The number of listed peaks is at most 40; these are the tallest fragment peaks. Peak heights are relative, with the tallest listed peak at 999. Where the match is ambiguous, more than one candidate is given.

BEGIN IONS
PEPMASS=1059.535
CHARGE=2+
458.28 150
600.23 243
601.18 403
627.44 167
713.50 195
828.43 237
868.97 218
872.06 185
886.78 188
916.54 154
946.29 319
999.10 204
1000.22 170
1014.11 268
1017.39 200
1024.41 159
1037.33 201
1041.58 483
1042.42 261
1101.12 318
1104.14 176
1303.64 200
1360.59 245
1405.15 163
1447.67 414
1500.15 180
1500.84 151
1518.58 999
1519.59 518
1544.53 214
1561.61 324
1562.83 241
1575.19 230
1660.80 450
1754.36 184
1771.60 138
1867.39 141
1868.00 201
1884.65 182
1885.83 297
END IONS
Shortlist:
  ASSLVVNSGMASDADLGPVISK: confident, 99%
Mods: none
Intensity explained: 53%
Precursor neutral mass: 2117.055 Da
What each peak is:
458.28: b5
600.23: y6
713.50: y7
828.43: y8
946.29: b10
1017.39: b11
1024.41: y21++
1101.12: y11
1303.64: y13
1360.59: y14
1447.67: y15
1518.58: b16
1519.59: b16 13C
1544.53: y16-NH3
1561.61: y16
1660.80: y17
1771.60: b19
1884.65: b20

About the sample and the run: Organism of origin: Oryza sativa. Sample conditions: material: undifferentiated cultured cells; extract: tryptic digest; fraction: IEF fraction 1. Proteolysis: trypsin. The spectra were recorded on LTQ Orbitrap. Fragment tolerance: 0.5 m/z.